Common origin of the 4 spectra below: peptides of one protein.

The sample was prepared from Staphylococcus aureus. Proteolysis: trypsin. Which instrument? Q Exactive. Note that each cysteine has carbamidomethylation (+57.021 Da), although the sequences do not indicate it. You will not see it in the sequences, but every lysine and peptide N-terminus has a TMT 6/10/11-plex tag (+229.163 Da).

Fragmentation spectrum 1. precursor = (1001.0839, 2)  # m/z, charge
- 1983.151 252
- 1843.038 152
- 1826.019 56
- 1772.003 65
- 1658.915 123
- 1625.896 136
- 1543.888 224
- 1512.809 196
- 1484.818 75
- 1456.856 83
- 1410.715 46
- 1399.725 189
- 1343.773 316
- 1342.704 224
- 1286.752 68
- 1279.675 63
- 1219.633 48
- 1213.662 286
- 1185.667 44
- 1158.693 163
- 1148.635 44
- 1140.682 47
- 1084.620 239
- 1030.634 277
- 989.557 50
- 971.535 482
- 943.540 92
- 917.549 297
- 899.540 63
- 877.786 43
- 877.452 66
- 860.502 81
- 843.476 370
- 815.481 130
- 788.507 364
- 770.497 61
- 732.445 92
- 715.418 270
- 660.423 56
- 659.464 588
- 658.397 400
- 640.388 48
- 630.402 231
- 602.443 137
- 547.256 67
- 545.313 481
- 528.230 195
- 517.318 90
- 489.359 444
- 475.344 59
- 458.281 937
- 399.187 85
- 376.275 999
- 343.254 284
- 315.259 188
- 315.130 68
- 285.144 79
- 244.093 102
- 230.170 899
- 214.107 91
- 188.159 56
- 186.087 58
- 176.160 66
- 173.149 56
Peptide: LDSLGQQLEEGLLK 99%
Matched peaks: int(GQ) 186.087, tag ion 230.170, a1 315.259, b1 343.254, y1 376.275, b2 458.281, y2 489.359, a3 517.318, b3 545.313, y3 602.443, a4 630.402, b4-H2O 640.388, b4 658.397, y4 659.464, b5 715.418, y5-H2O 770.497, y5 788.507, a6 815.481, b6 843.476, y6-H2O 899.540, y6 917.549, a7 943.540, b7 971.535, y7 1030.634, b8 1084.620, y8-H2O 1140.682, y8 1158.693, a9 1185.667, b9 1213.662, y9 1286.752, b10 1342.704, y10 1343.773, b11 1399.725, y11 1456.856, a12 1484.818, b12 1512.809, y12 1543.888, b13 1625.896, y13 1658.915

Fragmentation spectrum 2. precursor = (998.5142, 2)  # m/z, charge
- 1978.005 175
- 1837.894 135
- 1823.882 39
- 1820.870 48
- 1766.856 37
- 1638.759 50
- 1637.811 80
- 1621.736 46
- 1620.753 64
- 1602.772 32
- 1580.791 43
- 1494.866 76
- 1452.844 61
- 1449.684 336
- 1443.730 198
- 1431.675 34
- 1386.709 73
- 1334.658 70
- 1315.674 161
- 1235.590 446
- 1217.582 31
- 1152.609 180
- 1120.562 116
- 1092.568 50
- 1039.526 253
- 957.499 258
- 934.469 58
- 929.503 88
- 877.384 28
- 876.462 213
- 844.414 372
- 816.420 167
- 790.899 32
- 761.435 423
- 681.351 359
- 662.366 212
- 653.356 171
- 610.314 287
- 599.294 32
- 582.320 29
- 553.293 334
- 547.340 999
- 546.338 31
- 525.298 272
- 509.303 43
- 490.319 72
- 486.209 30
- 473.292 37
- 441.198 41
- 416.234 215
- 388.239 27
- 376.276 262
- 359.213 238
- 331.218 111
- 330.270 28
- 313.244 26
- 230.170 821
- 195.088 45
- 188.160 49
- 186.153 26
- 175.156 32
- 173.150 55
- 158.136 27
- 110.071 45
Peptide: EGHGAYLYDVDGNK 99%
Matched peaks: immonium H 110.071, int(GH) 195.088, tag ion 230.170, a1 331.218, b1 359.213, y1 376.276, a2 388.239, b2 416.234, y2-NH3 473.292, y2 490.319, a3 525.298, y3 547.340, b3 553.293, a4 582.320, b4 610.314, a5 653.356, y4 662.366, b5 681.351, y5 761.435, y12++ 790.899, a6 816.420, b6 844.414, y6 876.462, a7 929.503, b7 957.499, y7 1039.526, a8 1092.568, b8 1120.562, y8 1152.609, b9-H2O 1217.582, b9 1235.590, y9 1315.674, b10 1334.658, y10 1386.709, b11-H2O 1431.675, y11 1443.730, b11 1449.684, y12 1580.791, b13 1620.753, y13 1637.811

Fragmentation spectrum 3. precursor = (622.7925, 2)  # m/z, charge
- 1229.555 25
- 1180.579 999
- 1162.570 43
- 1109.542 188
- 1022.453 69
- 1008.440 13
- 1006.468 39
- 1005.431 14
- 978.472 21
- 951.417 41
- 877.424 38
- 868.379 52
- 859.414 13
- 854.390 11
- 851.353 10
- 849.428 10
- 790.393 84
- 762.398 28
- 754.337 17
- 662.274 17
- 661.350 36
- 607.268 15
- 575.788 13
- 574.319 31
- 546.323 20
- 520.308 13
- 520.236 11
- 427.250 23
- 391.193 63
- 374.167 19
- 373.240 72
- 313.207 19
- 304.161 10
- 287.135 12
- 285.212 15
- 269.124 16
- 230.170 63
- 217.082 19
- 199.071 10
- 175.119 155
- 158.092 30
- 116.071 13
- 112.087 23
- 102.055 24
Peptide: M(ox)NFSESER 99%
Matched peaks: immonium E 102.055, immonium R-NH3 112.087, y1-NH3 158.092, y1 175.119, tag ion 230.170, y2-NH3 287.135, y2 304.161, y3-NH3 374.167, y3 391.193, b2-CH4SO 427.250, y4 520.236, b3-CH4SO 574.319, y5 607.268, b4-CH4SO 661.350, y6 754.337, b5-CH4SO 790.393, y7-NH3 851.353, b5 854.390, y7 868.379, b6-CH4SO 877.424, b7-CH4SO 1006.468

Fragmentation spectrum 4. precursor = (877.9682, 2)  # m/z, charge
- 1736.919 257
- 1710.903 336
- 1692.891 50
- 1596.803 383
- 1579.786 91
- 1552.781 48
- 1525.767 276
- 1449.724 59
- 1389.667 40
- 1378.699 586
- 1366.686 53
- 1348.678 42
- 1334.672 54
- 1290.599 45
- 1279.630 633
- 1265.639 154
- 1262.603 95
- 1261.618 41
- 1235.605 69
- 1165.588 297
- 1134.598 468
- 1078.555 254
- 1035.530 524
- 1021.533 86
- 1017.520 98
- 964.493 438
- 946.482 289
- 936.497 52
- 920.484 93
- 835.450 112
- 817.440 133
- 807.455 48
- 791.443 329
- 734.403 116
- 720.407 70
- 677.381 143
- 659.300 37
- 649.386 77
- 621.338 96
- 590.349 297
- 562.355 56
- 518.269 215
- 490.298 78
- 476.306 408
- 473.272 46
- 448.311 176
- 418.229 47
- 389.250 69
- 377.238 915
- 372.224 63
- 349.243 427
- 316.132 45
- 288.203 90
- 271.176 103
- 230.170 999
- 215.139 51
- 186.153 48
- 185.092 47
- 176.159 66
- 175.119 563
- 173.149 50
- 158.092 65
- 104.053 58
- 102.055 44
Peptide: FVNSGTEAVMTTIR 99%
Matched peaks: immonium E 102.055, immonium M 104.053, y1-NH3 158.092, y1 175.119, int(TI) 215.139, tag ion 230.170, y2-NH3 271.176, y2 288.203, a1 349.243, y3-NH3 372.224, b1 377.238, y3 389.250, a2 448.311, y4-NH3 473.272, b2 476.306, y4 490.298, a3 562.355, b3 590.349, y5 621.338, a4 649.386, b4 677.381, y6 720.407, b5 734.403, y7 791.443, a6 807.455, b6-H2O 817.440, b6 835.450, y8 920.484, a7 936.497, b7-H2O 946.482, b7 964.493, b8-H2O 1017.520, y9 1021.533, b8 1035.530, y10 1078.555, b9 1134.598, y11 1165.588, y12-H2O 1261.618, y12-NH3 1262.603, b10 1265.639, y12 1279.630, b11-H2O 1348.678, b11 1366.686, y13 1378.699, b12-H2O 1449.724

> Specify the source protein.
Glutamate-1-semialdehyde 2,1-aminomutase 2 (hemL2, Q99T15).

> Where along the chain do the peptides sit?
MNFSESER (1-8), EGHGAYLYDVDGNK (41-54), FVNSGTEAVMTTIR (114-127), LDSLGQQLEEGLLK (327-340).

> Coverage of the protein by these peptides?
The peptides include 50 of the 429 residues of the protein (12%).